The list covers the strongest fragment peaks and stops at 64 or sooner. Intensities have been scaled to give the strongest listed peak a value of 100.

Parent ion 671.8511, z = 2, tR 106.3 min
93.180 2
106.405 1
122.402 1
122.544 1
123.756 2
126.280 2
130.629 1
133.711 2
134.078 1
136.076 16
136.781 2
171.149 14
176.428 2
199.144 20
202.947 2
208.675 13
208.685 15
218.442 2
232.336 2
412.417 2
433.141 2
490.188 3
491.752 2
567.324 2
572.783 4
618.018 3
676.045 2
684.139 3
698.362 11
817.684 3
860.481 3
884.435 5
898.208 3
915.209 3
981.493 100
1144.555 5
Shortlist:
1. VVYPWTQRFF (90%)
PTMs: none | Error: +0.5 ppm | Share of listed intensity explained: 68% | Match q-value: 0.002 | Measured neutral mass: 1341.688 Da | Residues the ladder does not order: T6-F10
Fragment annotation: 136.08 [Imm-Y], 171.15 [a2+], 199.14 [b2+], 572.78 [y8++], 698.36 [y5+], 884.44 [y6+], 981.49 [y7+], 1144.56 [y8+]

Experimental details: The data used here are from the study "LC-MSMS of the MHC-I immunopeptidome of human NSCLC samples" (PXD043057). Source organism: Homo sapiens. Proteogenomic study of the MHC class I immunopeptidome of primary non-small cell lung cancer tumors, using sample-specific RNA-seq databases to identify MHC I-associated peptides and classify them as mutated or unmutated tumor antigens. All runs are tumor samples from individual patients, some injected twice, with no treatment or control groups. Sample details: material: lung tumor tissue; clinical group: non-small cell lung carcinoma; extract: MHC class I immunoprecipitation (W6/32), eluted peptides. Protease digestion: not performed. Instrument = orbitrap.